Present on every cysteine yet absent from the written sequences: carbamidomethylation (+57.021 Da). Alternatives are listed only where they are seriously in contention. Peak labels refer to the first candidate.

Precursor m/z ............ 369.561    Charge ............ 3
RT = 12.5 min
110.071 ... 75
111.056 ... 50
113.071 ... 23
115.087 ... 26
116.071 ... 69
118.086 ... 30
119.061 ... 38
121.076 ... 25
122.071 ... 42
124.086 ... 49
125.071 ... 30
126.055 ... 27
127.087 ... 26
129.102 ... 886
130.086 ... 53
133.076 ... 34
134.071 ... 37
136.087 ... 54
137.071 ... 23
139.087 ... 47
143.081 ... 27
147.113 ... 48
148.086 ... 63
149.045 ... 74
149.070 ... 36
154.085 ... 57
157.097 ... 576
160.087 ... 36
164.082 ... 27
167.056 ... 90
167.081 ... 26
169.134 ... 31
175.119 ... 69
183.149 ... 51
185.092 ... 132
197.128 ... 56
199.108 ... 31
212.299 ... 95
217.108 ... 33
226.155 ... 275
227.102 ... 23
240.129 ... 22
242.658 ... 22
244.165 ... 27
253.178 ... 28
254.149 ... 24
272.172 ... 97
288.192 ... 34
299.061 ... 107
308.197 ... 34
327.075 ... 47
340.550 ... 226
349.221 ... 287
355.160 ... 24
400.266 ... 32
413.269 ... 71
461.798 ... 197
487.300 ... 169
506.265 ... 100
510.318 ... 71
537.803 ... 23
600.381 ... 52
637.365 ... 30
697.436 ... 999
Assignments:
697.44 → y6
157.10 → a2
349.22 → y6^2+
226.16 → internal PK
340.55 → y9^3+
461.80 → y8^2+
487.30 → y4
185.09 → b2
272.17 → y2
510.32 → y9^2+
413.27 → y7^2+
175.12 → y1
600.38 → y5
308.20 → y8^3+
400.27 → y3
167.08 → b2-H2O
254.15 → b5^2+
Possible identities:
  SPPKPLSKPR - secure, 99%
Modifications: none
Calculated monoisotopic mass: 1105.6608 Da
Explained intensity: 54%
Protein: DNA (cytosine-5)-methyltransferase 1 (DNMT1, P26358)
Location: 127-136
Observed mass: 1105.661 Da

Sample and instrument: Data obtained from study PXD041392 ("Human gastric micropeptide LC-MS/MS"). The biological material was derived from Homo sapiens. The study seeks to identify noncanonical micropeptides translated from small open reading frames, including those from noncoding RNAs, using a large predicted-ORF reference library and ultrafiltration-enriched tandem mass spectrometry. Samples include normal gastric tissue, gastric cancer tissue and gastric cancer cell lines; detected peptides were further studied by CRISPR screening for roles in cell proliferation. Recorded for this sample: extract: 3-10 kDa ultrafiltration fraction. Digested with trypsin. Which instrument? Orbitrap Fusion Lumos.